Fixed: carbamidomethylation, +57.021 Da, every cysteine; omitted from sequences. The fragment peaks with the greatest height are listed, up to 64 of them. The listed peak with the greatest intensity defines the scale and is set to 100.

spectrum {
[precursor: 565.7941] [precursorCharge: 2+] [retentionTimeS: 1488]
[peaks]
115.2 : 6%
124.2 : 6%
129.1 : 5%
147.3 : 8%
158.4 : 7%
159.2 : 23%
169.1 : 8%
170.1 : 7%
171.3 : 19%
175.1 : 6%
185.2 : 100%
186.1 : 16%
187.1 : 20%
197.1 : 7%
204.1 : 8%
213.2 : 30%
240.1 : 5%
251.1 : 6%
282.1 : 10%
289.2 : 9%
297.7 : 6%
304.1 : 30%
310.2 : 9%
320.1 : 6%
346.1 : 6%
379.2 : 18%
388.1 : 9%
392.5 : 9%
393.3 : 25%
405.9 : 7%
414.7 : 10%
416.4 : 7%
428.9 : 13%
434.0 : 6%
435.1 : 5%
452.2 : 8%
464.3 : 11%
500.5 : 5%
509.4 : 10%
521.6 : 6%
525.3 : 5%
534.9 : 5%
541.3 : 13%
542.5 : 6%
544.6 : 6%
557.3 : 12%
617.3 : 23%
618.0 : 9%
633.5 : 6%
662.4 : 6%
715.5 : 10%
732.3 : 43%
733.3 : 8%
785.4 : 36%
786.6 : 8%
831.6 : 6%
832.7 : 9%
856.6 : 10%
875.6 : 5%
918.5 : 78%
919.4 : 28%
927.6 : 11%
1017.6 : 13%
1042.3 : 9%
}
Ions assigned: 175.1 y1 | 185.2 a2 | 213.2 b2 | 289.2 y3 | 416.4 y8^2 | 509.4 y10^2 | 617.3 y6 | 732.3 y7 | 733.3 y7 isotope | 918.5 y9 | 919.4 y9 isotope | 1017.6 y10
Interpretation: IVSVDAQEGGR
Confidence: very high, 99%
Modifications: none; Monoisotopic mass: 1129.5728 Da; Precursor mass error: +0.8 ppm; Share of listed intensity explained: 41%; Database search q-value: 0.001; Measured neutral mass: 1129.574 Da; Order not shown by the fragments: A6-E8

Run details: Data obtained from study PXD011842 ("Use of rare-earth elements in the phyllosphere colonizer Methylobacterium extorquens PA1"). The specimen is from Methylorubrum extorquens PA1. Recorded for this sample: strain: PA1; material: bacterial cells. Digestion was done with trypsin. Peptides were fragmented with HCD and the spectra were recorded on Orbitrap Fusion. Fragment m/z values are accurate only to about 0.5.